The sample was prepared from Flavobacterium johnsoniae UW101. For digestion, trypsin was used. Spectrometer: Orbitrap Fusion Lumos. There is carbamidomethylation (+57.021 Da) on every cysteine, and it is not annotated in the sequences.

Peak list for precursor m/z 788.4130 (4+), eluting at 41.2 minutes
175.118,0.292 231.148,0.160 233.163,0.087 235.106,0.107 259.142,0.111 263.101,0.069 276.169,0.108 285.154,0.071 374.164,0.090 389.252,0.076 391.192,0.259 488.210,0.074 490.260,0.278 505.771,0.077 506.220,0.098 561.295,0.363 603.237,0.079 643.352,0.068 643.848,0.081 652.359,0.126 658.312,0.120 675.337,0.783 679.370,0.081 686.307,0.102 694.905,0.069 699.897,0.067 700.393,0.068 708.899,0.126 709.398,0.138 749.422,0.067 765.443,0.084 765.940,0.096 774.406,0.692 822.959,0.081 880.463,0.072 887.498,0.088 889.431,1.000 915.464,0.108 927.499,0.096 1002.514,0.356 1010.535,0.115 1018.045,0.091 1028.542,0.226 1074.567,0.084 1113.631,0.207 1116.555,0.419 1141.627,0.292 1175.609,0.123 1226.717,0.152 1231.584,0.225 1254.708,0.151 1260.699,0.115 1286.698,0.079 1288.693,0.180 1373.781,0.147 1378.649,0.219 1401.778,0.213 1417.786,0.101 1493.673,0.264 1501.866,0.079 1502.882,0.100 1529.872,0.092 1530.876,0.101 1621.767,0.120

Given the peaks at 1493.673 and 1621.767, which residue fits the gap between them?
Between the peaks lies a gap of 128.094, matching lysine (K), for which the residue mass is 128.095.

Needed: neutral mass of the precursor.
A neutral mass of 3149.623 Da follows from (m/z − 1.00728) × 4.

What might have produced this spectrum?
1. KFIGLRPNFETLIKDFDNLDVNAVSER: 99%

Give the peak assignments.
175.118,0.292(y1) 231.148,0.160(unassigned) 233.163,0.087(unassigned) 235.106,0.107(internal DF-28) 259.142,0.111(b2-17) 263.101,0.069(internal DF) 276.169,0.108(b2) 285.154,0.071(internal VNA) 374.164,0.090(y3-17) 389.252,0.076(b3) 391.192,0.259(y3) 488.210,0.074(internal PNFE) 490.260,0.278(y4) 505.771,0.077(unassigned) 506.220,0.098(internal KDFD) 561.295,0.363(y5) 603.237,0.079(unassigned) 643.352,0.068(b11-18^2+) 643.848,0.081(b11-17^2+) 652.359,0.126(b11^2+) 658.312,0.120(y6-17) 675.337,0.783(y6) 679.370,0.081(unassigned) 686.307,0.102(unassigned) 694.905,0.069(unassigned) 699.897,0.067(b12-18^2+) 700.393,0.068(b12-18^2+ iso1) 708.899,0.126(b12^2+) 709.398,0.138(b12^2+ iso1) 749.422,0.067(unassigned) 765.443,0.084(b13^2+) 765.940,0.096(b13^2+ iso1) 774.406,0.692(y7) 822.959,0.081(unassigned) 880.463,0.072(unassigned) 887.498,0.088(unassigned) 889.431,1.000(y8) 915.464,0.108(y16-18^2+) 927.499,0.096(unassigned) 1002.514,0.356(y9) 1010.535,0.115(unassigned) 1018.045,0.091(b17^2+) 1028.542,0.226(unassigned) 1074.567,0.084(unassigned) 1113.631,0.207(unassigned) 1116.555,0.419(y10) 1141.627,0.292(unassigned) 1175.609,0.123(unassigned) 1226.717,0.152(unassigned) 1231.584,0.225(y11) 1254.708,0.151(unassigned) 1260.699,0.115(unassigned) 1286.698,0.079(unassigned) 1288.693,0.180(unassigned) 1373.781,0.147(unassigned) 1378.649,0.219(y12) 1401.778,0.213(unassigned) 1417.786,0.101(unassigned) 1493.673,0.264(y13) 1501.866,0.079(unassigned) 1502.882,0.100(unassigned) 1529.872,0.092(b13) 1530.876,0.101(b13 iso1) 1621.767,0.120(y14)

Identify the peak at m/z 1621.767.
The ion y14 gives the peak at m/z 1621.767; it corresponds to the last 14 residues (KDFDNLDVNAVSER), charge 1+.

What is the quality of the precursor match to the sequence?
The calculated m/z is 788.4200, so the error is -8.9 ppm.

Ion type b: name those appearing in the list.
b2, b3, b11, b12, b13 and b17.